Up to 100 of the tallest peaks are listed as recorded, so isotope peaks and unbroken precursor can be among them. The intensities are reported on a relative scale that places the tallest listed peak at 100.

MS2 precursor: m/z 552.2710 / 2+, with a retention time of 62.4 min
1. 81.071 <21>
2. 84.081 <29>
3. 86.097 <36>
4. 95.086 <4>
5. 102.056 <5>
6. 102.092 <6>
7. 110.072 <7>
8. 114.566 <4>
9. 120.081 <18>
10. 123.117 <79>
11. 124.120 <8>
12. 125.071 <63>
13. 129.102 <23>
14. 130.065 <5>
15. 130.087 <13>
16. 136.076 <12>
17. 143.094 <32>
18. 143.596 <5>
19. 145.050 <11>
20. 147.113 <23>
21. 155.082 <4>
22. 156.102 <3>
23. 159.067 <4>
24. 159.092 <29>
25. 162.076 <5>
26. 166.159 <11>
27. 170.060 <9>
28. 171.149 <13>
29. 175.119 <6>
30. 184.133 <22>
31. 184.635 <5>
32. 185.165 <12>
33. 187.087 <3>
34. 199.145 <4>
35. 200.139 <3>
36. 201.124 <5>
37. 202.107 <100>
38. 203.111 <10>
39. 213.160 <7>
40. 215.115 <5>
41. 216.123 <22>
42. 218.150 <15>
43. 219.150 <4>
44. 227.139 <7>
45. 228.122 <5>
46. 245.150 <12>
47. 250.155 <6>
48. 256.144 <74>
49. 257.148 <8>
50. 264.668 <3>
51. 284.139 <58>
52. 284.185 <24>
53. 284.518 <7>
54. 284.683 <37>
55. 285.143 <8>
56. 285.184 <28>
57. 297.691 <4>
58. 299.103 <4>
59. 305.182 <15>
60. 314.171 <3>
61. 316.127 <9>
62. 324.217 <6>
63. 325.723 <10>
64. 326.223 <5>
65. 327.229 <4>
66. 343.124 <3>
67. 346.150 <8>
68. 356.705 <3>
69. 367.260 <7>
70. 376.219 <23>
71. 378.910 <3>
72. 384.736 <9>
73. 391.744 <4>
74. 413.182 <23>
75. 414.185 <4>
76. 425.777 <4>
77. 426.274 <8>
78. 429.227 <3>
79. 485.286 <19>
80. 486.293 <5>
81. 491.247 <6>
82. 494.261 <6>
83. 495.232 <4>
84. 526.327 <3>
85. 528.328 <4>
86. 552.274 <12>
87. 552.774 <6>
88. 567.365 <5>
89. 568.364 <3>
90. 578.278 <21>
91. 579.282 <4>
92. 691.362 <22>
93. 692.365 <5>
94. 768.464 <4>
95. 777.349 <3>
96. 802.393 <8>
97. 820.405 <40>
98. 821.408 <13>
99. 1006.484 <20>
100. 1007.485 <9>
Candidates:
1) PWEISDASAK: 99%
Chemical formula: C49H74N12O17
Calculated monoisotopic mass: 1102.5295 Da
Error: -1.8 ppm
Matched intensity: 41%
Bonds covered: 9 of 9
Source protein: Mitochondrial Processing Peptidase alpha subunit (MPP, D8LCU2)
Order taken from the database: none
Fragment assignments: 147.11 = y1 | 218.15 = y2 | 305.18 = y3 | 376.22 = y4 | 491.25 = y5 | 578.28 = y6 | 691.36 = y7 | 820.41 = y8 | 1006.48 = y9 | 284.14 = b2 | 413.18 = b3 | 129.10 = y1-H2O | 130.09 = y1-NH3 | 200.14 = y2-H2O | 201.12 = y2-NH3 | 802.39 = y8-H2O | 495.23 = y9-NH3 2+ | 256.14 = a2 | 552.27 = p 2+ | 84.08 = K-NH3 immonium | 86.10 = L/I immonium | 102.06 = E immonium | 159.09 = W immonium | 257.15 = a2 isotope | 414.19 = b3 isotope | 552.77 = p 2+ isotope | 579.28 = y6 isotope | 692.37 = y7 isotope | 821.41 = y8 isotope | 1007.49 = y9 isotope

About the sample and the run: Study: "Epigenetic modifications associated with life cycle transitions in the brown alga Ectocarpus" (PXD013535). This sample is of Ectocarpus siliculosus origin. Conditions of this sample: strain: Ec32; material: histones from isolated nuclei; extract: acid-extracted histones, SDS-PAGE gel band, protease digest. Peptides were generated by digestion with trypsin. Instrument: Q Exactive HF-X (fragmentation by HCD).